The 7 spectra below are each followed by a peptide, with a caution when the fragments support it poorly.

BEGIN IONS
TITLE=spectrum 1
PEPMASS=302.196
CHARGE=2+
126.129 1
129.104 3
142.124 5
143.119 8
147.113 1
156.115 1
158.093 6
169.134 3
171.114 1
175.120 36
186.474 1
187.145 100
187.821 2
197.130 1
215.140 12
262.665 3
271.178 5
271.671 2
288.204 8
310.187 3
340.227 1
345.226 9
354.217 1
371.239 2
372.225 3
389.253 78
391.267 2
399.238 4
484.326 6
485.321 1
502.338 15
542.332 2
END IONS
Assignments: no ion series assigned
Ranking: unassigned

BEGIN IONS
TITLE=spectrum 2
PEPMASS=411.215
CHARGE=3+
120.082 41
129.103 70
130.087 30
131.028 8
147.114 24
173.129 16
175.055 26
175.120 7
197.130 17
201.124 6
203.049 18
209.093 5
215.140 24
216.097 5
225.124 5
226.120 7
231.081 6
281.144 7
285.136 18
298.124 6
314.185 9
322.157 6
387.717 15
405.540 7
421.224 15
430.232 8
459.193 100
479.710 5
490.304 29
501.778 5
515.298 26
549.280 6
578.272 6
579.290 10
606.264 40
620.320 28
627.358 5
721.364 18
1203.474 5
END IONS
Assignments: no ion series assigned
Ranking: no confident match

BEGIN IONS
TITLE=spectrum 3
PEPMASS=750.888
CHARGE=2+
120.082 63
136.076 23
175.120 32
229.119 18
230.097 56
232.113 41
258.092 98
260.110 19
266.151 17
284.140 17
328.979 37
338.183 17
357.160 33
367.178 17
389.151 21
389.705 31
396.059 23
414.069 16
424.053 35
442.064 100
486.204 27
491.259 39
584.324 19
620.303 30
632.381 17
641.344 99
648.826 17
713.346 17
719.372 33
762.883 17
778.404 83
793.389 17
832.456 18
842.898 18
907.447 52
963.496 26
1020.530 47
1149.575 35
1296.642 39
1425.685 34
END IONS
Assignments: no ion series assigned
Ranking: none found

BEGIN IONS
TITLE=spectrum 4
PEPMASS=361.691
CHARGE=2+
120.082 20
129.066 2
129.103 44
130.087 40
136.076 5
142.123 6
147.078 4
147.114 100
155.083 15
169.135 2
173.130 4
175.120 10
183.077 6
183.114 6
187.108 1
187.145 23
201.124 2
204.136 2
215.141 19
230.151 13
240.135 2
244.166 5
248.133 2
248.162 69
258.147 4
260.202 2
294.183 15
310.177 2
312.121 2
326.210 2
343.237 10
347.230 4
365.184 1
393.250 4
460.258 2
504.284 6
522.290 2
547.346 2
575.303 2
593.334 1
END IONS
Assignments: no ion series assigned
Ranking: not identified

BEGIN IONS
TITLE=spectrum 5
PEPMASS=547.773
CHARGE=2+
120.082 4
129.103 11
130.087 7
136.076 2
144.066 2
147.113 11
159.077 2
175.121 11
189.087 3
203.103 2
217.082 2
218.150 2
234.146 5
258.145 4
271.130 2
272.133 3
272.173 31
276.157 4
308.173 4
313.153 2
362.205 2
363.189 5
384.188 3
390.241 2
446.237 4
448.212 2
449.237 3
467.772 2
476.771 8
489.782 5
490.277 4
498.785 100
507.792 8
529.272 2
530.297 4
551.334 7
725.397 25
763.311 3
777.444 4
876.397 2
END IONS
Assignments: no ion series assigned
Ranking: unknown

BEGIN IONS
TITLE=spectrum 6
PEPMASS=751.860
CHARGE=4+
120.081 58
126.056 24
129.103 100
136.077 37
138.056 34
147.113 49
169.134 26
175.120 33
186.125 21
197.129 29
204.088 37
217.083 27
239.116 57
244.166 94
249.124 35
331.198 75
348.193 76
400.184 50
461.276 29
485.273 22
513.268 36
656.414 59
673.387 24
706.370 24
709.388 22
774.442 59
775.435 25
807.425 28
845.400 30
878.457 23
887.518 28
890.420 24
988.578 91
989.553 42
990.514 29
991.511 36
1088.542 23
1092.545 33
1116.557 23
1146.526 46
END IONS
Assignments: no ion series assigned
Ranking: no confident match

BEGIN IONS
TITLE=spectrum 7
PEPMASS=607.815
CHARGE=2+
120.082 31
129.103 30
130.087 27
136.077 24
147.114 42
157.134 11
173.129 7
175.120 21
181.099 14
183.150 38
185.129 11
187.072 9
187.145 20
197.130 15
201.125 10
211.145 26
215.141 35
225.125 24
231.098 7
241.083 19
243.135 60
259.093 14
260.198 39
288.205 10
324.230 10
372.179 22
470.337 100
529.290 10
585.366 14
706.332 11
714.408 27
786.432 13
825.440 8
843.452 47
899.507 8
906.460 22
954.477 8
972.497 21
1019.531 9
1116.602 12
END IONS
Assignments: 175.120 y1 | 187.072 b2 | 529.290 y4 | 786.432 y7 | 899.507 y8
Ranking:
1) DAELSGIPAWR, probability 80%

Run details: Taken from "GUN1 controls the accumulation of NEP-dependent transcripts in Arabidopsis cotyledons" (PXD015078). The sample was prepared from Arabidopsis thaliana. Digestion protease: trypsin. Instrument used: Q Exactive.